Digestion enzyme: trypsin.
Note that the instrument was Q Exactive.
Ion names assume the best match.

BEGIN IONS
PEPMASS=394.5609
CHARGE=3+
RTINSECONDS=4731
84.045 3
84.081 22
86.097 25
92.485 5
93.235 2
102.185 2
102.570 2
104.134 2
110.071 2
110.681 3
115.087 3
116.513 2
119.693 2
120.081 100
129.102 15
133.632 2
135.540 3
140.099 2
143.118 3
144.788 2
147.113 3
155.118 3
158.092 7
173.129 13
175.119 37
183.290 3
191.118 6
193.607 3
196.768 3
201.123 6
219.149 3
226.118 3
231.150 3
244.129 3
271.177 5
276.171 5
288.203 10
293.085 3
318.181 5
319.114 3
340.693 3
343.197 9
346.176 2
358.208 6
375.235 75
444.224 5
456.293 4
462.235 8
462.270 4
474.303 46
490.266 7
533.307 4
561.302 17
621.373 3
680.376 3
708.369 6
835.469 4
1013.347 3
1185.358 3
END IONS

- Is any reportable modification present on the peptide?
  No, nothing to report.

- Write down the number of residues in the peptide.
  Number of residues: 10.

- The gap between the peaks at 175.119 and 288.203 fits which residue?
  Observed difference: 113.084. Matching residue: leucine or isoleucine (L/I). Residue mass: 113.084.

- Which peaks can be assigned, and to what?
  175.119	y1 +R
288.203	y2 +L
375.235	y3 +S
474.303	y4 +V
621.373	y5 +F
835.469	y7 +DV
462.235	b4
561.302	b5 +V
708.369	b6 +F
158.092	y1-NH3
271.177	y2-NH3
358.208	y3-NH3
456.293	y4-H2O
444.224	b4-H2O
346.176	b6-NH3 2+
191.118	a2
533.307	a5
680.376	a6
173.129	SL-CO internal
201.123	SL internal
244.129	KD internal
276.171	FK internal
343.197	KDV internal
490.266	FKDV internal
84.081	imm K-NH3
86.097	imm L/I
120.081	imm F

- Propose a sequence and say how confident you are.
  AFKDVFVSLR
Match probability: 99%

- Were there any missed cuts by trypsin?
  Number missed: 1, directly after K3.

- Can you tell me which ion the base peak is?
  The peak at m/z 120.081 belongs to imm F, i.e. the immonium ion of phenylalanine.

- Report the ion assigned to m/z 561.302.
  Identity of m/z 561.302: b5 - the first 5 residues (AFKDV), charge 1+.

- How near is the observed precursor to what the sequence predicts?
  Theoretical m/z = 394.5608, thus error = +0.4 ppm.